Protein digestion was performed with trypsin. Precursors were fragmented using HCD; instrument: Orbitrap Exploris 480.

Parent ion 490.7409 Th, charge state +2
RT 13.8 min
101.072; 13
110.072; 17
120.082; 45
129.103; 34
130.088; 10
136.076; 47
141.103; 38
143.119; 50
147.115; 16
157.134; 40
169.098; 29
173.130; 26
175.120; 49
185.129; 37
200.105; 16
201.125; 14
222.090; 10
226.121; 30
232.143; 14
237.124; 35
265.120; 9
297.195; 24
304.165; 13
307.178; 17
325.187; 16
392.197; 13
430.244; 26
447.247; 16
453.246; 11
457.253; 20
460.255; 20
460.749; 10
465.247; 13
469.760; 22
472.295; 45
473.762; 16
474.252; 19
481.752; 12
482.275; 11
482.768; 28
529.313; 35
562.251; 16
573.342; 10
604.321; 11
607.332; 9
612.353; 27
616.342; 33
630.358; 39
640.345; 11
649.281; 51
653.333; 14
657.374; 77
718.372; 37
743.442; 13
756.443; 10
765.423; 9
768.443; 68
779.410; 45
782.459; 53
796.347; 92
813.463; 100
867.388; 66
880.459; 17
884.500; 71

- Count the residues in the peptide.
  The peptide has 8 residues.

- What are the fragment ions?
  imm F (120.082), a2 (157.134), y1 (175.120), b2 (185.129), y2 (304.165), y4 (562.251), y5 (649.281), y6 (796.347), y7 (867.388)

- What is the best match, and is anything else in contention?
  IAFSEEER
Confidence: 99%
Probable second peptide in the scan: VTYGVGVER, 2+, precursor 490.27. Ions: b2 (201.125), y4 (460.255), y6 (616.342), y7 (779.410), y8 (880.459)